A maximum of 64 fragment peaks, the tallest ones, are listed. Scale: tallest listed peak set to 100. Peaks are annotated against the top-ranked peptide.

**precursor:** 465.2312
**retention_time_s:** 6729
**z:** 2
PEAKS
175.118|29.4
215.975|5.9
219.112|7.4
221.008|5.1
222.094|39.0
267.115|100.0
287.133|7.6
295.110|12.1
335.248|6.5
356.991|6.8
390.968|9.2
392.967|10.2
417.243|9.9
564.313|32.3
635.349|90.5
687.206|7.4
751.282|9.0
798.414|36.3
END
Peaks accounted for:
  175.118 y1
  219.112 int AF
  267.115 a2
  287.133 y2-NH3
  295.110 b2
  417.243 y3
  564.313 y4
  635.349 y5
  798.414 y6
Proposed peptide: MYAFLER
Confidence: confident, 99%
PTMs: none
Precursor error: +0.2 ppm
Observed mass: 928.448 Da
Order not shown by the fragments: L5-E6

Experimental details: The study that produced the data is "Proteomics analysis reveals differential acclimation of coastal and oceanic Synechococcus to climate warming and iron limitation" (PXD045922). Two marine Synechococcus strains, an oceanic isolate (clade II) and a coastal isolate (clade CB5), were acclimated in semi-continuous triplicate cultures to iron-replete or iron-limited conditions at 27°C and 30°C to study how warming and iron limitation jointly shape physiology and the proteome. Proteomes were compared between temperature and iron treatments within each strain. Sample details: organism: Synechococcus sp; material: cells; medium: Aquil synthetic seawater. Proteolysis was carried out with trypsin. Tandem mass spectra were obtained on Q Exactive.